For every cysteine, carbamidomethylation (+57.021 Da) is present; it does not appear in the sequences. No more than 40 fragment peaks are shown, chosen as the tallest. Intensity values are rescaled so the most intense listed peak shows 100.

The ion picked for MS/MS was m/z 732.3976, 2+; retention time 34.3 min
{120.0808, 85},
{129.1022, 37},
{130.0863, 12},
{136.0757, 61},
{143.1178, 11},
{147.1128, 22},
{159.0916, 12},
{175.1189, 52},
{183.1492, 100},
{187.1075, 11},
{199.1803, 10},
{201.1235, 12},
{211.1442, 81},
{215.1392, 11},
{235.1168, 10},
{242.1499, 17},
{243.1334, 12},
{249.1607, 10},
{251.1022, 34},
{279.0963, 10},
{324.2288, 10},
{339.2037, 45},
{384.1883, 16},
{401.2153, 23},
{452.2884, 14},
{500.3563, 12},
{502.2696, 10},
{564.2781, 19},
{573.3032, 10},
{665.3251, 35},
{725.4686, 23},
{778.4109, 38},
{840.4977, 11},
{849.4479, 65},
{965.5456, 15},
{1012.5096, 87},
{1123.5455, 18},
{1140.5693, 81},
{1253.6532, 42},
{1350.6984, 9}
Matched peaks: 175.1189 y1 +R, 401.2153 y3 +PE, 564.2781 y4 +Y, 665.3251 y5 +T, 778.4109 y6 +L, 849.4479 y7 +A, 1012.5096 y8 +Y, 1140.5693 y9 +Q, 1253.6532 y10 +I, 1350.6984 y11 +P, 211.1442 b2 +LP, 324.2288 b3 +I, 452.2884 b4 +Q, 384.1883 y3-NH3, 1123.5455 y9-NH3, 183.1492 a2, 215.1392 LT internal, 242.1499 IQ internal, 339.2037 PIQ internal, 502.2696 PIQY internal, 573.3032 PIQYA internal, 136.0757 imm Y
Sequence: LPIQYALTYPER - 0.99
Modified residues: none; Cleavages seen: 10 of 11; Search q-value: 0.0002; Residues whose order the peaks leave open: P10-E11

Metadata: Proteolysis was carried out with trypsin. Instrument used: Q Exactive HF. Fragmentation used: HCD.